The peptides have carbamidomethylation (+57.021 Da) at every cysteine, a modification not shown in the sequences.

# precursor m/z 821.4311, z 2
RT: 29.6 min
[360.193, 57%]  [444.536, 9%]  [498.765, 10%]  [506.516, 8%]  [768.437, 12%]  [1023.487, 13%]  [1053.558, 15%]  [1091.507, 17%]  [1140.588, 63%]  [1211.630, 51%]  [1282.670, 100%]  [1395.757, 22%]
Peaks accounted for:
360.19 → b3
498.77 → y8^2
768.44 → y6
1053.56 → y9
1140.59 → y10
1211.63 → y11
1282.67 → y12
1395.76 → y13
Possible identities:
1. M[+15.9949]VLAASGVEHEELLK - 65%
2. M[+15.9949]VLAASGIDHEELLK - 25%
More than one peptide fits the precursor and some of the fragments.
Observed mass: 1640.848 Da

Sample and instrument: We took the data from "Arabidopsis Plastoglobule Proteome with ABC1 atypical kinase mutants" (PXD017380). The biological material was derived from Arabidopsis thaliana. Sample details: strain: Col-0; time: 2.5 weeks growth; medium: soil, 16 hour photoperiod. Peptides were generated by digestion with trypsin. The instrument in this experiment was Q Exactive.